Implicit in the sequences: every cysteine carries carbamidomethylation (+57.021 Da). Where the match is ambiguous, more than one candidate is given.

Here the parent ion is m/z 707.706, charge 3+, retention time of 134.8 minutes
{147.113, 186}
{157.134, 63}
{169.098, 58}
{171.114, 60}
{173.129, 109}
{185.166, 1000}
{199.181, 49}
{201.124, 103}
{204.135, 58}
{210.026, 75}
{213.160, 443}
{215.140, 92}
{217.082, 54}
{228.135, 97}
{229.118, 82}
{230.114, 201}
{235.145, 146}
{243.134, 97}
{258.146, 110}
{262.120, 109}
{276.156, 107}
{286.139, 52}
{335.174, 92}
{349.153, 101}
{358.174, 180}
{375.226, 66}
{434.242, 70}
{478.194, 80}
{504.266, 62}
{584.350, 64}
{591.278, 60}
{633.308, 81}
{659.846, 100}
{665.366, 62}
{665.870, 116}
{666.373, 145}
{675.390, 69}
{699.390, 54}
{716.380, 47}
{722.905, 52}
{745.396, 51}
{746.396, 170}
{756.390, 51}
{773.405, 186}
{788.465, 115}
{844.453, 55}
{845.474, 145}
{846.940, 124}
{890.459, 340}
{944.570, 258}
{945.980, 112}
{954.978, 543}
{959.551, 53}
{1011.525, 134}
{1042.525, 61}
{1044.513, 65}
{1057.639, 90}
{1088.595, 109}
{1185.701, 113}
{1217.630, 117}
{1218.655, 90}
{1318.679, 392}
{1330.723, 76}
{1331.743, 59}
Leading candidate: VLESFNITEDKVIEEVEK, 99%
Calculated monoisotopic mass: 2120.0889 Da
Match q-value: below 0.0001
Protein: ATP-dependent Clp protease ATP-binding subunit ClpC (clpC, Q99W78)
Residues: 49-66
Organism: Staphylococcus aureus
Observed mass: 2120.096 Da
Order taken from the database: D10-K11
Peak labels:
y1: 147.113
y2: 276.156
y3: 375.226
y4: 504.266
y5: 633.308
y6: 746.396
y7: 845.474
y9: 1088.595
y10: 1217.630
y11: 1318.679
y11++: 659.846
y12++: 716.380
y13++: 773.405
y14++: 846.940
y15++: 890.459
y16++: 954.978
y17++: 1011.525
b2: 213.160
y2-H2O: 258.146
y16-H2O++: 945.980
a2: 185.166
int. EV-CO: 201.124
int. IT: 215.140
int. ES: 217.082
int. NI: 228.135
int. EV: 229.118
int. LE: 243.134
int. FN: 262.120
int. SFN: 349.153
int. ESFN: 478.194

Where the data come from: The sample was sourced from Staphylococcus aureus. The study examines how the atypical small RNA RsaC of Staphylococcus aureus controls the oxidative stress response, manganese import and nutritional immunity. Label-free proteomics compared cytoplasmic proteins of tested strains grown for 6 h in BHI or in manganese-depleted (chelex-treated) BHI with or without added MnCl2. The sample: material: cytoplasmic proteins; method: label-free nanoLC-MS/MS. Digestion enzyme: trypsin.